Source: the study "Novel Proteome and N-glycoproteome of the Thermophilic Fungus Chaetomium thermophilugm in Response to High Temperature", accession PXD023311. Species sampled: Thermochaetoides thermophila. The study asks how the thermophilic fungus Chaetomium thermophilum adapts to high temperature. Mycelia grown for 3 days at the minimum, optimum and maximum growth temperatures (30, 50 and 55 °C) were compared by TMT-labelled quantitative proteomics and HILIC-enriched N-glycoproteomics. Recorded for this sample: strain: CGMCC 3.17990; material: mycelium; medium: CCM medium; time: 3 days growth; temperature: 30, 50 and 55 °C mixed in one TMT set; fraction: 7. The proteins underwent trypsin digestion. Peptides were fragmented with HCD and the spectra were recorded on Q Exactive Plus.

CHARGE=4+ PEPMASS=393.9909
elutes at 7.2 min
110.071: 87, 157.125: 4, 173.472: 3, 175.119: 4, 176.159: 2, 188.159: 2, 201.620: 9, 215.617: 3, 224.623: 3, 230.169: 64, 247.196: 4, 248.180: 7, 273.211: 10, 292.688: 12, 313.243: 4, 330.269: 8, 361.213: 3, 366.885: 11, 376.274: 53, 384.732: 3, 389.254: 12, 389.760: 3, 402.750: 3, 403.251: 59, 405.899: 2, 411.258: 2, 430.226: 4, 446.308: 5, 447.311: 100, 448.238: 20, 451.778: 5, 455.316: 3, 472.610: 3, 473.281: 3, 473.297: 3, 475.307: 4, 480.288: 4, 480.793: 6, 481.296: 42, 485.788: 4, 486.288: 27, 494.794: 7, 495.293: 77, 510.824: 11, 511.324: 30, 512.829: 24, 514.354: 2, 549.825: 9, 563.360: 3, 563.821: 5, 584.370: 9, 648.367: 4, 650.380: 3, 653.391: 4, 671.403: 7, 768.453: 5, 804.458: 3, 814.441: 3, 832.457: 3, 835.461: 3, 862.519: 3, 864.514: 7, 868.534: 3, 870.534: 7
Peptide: (tmt)-W(diox)K(tmt)PSHAK(tmt) [highly likely, 90%]
Modified residues: a TMT 6/10/11-plex tag on the N-terminus, dioxidation on W1, a TMT 6/10/11-plex tag on K2 and a TMT 6/10/11-plex tag on K7 | Elemental formula: C64[13C]12H120N15[15N]3O17 | Calculated monoisotopic mass: 1571.9392 Da | Mass error: -3.0 ppm | Share of listed intensity explained: 65% | Backbone bonds with an ion: 6 of 6 | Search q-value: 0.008 | Protein: Calnexin-like protein (CTHT_0053590, G0SBH4) | Residues whose order the peaks leave open: none
Peaks accounted for: 110.071 [immonium H], 230.169 [intact tag], 292.688 [y3 2+], 376.274 [y1], 384.732 [y5 2+], 403.251 [b2 2+], 447.311 [y2], 448.238 [b1], 451.778 [b3 2+], 455.316 [internal K(tmt)P], 486.288 [b4-H2O 2+], 495.293 [b4 2+], 563.360 [y6 2+], 563.821 [b5 2+], 584.370 [y3], 653.391 [y4-H2O], 671.403 [y4], 768.453 [y5]